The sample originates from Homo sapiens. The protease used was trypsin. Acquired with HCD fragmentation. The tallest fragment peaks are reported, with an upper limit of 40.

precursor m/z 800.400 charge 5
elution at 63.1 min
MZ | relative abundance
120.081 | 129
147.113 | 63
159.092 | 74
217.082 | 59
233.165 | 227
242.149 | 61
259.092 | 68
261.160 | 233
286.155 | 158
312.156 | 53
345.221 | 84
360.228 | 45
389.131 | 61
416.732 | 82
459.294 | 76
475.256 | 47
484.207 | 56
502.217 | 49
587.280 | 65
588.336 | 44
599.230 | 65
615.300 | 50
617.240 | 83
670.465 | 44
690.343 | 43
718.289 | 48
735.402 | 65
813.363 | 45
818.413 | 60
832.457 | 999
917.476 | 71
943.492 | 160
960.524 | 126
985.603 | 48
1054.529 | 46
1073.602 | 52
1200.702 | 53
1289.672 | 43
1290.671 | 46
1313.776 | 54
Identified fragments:
147.11 → y1
459.29 → y4
588.34 → y5
735.40 → y6
832.46 → y7
416.73 → y7(2+)
960.52 → y8
1073.60 → y9
1289.67 → y11
261.16 → b2
360.23 → b3
475.26 → b4
690.34 → b7
818.41 → b8
917.48 → b9
286.16 → y5-NH3(2+)
943.49 → y8-NH3
233.17 → a2
217.08 → TD internal
242.15 → LQ internal
259.09 → EE internal
389.13 → TDGD internal
587.28 → PFENV internal
120.08 → F immonium
159.09 → W immonium
1290.67 → y11 isotope
Putative peptide: FLVDSGAQVSVVHPN[Deamidated]LWEEVTDGDLDTLQPFENVVK - 55% / FLVDSGAQVSVVHPNLWEEVTDGDLDTLQPFENVVK at M+1 - 35%
Organism: Homo sapiens | Observed mass: 3996.964 Da